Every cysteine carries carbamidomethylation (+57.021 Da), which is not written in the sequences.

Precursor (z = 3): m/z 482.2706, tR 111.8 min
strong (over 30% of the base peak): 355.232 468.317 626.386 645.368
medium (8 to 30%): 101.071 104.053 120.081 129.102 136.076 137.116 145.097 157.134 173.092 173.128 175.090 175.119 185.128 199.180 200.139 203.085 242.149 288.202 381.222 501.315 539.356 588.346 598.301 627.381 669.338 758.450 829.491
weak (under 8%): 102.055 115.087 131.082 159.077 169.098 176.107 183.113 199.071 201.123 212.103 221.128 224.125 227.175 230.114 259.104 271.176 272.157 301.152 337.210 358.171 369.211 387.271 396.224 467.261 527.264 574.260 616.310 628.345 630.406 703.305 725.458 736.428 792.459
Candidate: MALGTAAALGSNVIR [near certain]
PTMs: none; Formula: C61H109N19O19S; Theoretical neutral mass: 1443.7868 Da; Error: +2.2 ppm; Share of listed intensity explained: 42%; Bonds covered: 9 of 14; Protein's organism: Homo sapiens; Observed mass: 1443.790 Da; Residues the ladder does not order: M1-A2, L3-A7
Fragment assignments: y(1) = 175.119; y(2) = 288.202; y(3) = 387.271; y(4) = 501.315; y(5) = 588.346; y(6) = 645.368; y(7) = 758.450; y(8) = 829.491; b(2) = 203.085; b(7) = 616.310; y(2)-17 = 271.176; y(6)-17 = 628.345; b(6)-18 = 527.264; b(7)-18 = 598.301; b(8)-18 = 669.338; a(2) = 175.090; internal GTA-18 = 212.103; internal GTA = 230.114; internal ALG = 242.149; internal GSN = 259.104; internal SNV = 301.152; internal GSNV = 358.171; imm(M) = 104.053

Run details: Sample organism: Homo sapiens. Recorded for this sample: material: prostate tissue, formalin-fixed paraffin-embedded; method: Super-SILAC spike-in standard, SAX fractionation, Q Exactive; extract: whole cell protein extract, FASP digest. The digesting enzyme was trypsin. Peptide fragmentation: HCD.